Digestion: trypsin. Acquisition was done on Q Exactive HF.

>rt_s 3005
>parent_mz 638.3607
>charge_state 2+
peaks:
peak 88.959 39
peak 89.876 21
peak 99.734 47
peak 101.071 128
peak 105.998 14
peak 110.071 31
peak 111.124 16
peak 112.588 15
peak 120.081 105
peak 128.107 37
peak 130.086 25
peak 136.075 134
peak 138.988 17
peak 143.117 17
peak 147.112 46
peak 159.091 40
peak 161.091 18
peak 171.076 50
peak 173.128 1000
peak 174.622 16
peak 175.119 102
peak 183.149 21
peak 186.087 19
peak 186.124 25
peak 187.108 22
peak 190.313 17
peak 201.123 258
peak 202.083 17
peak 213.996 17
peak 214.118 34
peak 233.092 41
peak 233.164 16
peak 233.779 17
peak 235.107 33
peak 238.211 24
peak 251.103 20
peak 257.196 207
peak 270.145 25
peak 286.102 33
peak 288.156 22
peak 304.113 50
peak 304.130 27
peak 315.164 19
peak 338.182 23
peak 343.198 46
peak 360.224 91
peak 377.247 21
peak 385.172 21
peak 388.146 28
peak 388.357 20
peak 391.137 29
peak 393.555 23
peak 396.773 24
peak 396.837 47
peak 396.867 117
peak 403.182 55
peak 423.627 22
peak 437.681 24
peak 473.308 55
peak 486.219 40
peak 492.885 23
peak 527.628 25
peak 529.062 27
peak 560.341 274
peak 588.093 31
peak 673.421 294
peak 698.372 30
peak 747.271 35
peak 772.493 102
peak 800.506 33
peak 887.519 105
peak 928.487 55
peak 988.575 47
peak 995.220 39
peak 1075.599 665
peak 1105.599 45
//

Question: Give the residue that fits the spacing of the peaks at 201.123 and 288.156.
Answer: The interval measures 87.033 and matches serine (S), residue mass 87.032.

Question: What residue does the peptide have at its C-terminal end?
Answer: K, that is, lysine.

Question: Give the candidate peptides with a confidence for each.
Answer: {"TVSTDVISLNVK": "confident, 99%"}

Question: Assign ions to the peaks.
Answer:
173.13  a2
1075.60  y10
673.42  y6
560.34  y5
201.12  b2
887.52  y8
772.49  y7
360.22  y3
473.31  y4
403.18  internal-VSTD
304.11  internal-STD
988.58  y9
147.11  y1
343.20  y3-NH3
486.22  b5-H2O
214.12  internal-NV
286.10  internal-STD-H2O
698.37  b7-H2O
186.12  internal-NV-CO
130.09  y1-NH3
270.15  b3-H2O
288.16  b3
187.11  internal-VS
315.16  internal-SLN

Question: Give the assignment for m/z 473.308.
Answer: Peak m/z 473.308 -> y4: the last 4 residues (LNVK), charge 1+.

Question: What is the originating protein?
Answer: Dynamin-like GTPase OPA1, mitochondrial (A0A3Q0KDR5), residues 303 to 314; the same sequence is also encoded elsewhere (other genes: 1).

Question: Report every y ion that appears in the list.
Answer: y1, y3, y4, y5, y6, y7, y8, y9 and y10.